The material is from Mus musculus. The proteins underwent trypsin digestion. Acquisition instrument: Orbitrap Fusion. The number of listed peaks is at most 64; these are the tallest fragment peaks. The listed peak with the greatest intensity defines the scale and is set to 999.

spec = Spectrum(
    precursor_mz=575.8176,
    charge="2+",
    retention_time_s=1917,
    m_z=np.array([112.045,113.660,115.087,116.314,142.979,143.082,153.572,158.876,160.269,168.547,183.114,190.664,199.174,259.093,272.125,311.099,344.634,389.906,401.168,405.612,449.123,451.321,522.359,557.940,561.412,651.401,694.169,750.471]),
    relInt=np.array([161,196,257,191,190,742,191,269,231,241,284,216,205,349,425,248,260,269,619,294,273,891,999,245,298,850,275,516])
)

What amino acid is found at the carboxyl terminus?
The residue is lysine (K).

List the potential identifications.
* AAEEVEAK(tmtpro) [near certain]

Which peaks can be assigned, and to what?
a(2) 115.087
b(2) 143.082
internal EE 259.093
b(3) 272.125
b(4) 401.168
y(1) 451.321
y(2) 522.359
y(3) 651.401
y(4) 750.471

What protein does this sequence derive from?
MICOS complex subunit Mic19 (Chchd3, Q9CRB9), residues 166 to 173.